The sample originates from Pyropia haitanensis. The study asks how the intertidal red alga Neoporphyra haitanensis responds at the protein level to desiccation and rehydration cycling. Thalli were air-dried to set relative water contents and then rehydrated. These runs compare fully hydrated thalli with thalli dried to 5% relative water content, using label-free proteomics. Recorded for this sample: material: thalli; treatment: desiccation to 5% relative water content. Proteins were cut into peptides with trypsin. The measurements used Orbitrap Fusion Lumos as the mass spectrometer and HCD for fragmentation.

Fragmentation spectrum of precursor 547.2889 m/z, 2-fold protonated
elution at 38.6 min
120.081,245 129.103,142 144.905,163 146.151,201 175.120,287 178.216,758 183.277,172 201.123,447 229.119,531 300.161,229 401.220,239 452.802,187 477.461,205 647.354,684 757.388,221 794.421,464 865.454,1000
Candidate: VEAFFVPER
Est. probability: 99%
Modifications: none; Formula: C52H76N12O14; Calculated monoisotopic mass: 1092.5604 Da; Intensity explained: 67%; Bond coverage: 5 of 8; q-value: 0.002; Source protein: Uncharacterized protein (I4F81_000538, A0ACC3BJ08); Residues the ladder does not order: V1-E2, F5-V6, P7-E8
Ion assignments:
120.081  imm. F
175.120  y1
201.123  a2
229.119  b2
300.161  b3
401.220  y3
647.354  y5
794.421  y6
865.454  y7